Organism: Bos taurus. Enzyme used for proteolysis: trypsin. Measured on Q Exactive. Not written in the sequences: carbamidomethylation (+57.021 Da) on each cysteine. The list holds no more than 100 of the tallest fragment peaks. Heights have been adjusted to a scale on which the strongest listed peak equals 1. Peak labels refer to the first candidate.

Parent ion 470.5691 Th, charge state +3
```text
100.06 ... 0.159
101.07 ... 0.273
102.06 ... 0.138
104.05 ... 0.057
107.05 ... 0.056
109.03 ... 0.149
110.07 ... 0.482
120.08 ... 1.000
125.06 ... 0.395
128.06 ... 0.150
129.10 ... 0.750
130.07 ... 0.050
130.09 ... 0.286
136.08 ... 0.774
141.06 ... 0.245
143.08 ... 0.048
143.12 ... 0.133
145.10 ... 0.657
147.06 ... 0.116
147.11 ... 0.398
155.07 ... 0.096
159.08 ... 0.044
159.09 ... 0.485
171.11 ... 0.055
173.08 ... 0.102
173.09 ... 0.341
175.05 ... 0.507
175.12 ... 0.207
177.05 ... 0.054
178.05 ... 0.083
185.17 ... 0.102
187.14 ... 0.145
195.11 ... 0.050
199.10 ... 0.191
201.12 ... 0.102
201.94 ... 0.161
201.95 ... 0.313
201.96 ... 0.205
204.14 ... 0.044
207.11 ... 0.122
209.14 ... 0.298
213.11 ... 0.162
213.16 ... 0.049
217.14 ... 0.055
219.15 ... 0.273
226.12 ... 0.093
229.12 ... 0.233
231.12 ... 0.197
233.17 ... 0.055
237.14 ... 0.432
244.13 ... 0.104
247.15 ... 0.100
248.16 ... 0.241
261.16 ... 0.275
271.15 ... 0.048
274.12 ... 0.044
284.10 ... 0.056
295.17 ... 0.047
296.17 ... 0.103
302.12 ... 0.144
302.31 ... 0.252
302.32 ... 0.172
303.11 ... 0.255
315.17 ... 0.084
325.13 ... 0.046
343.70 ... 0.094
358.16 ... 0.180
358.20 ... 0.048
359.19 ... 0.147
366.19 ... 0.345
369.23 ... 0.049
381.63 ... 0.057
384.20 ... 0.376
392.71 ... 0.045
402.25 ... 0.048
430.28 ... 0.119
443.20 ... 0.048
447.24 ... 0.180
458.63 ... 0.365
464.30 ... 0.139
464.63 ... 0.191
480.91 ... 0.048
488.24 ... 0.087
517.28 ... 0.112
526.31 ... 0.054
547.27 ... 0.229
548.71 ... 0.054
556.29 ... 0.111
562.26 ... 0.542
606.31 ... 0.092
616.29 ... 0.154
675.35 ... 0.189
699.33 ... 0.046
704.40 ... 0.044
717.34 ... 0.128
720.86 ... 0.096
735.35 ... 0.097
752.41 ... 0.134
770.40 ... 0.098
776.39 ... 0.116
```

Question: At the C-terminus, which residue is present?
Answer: K, that is, lysine.

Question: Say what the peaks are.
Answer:
147.11: y(1)
261.16: y(2)
447.24: y(3)
562.26: y(4)
675.35: y(5)
776.39: y(6)
237.14: b(2)
384.20: b(3)
547.27: b(4)
735.35: b(6)
129.10: y(1)-H2O
130.09: y(1)-NH3
244.13: y(2)-NH3
366.19: b(3)-H2O
616.29: b(5)-H2O
717.34: b(6)-H2O
209.14: a(2)
110.07: H immonium
120.08: F immonium
136.08: Y immonium
159.09: W immonium

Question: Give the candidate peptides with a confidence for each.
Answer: HVFYSTIDWNK, high, 99%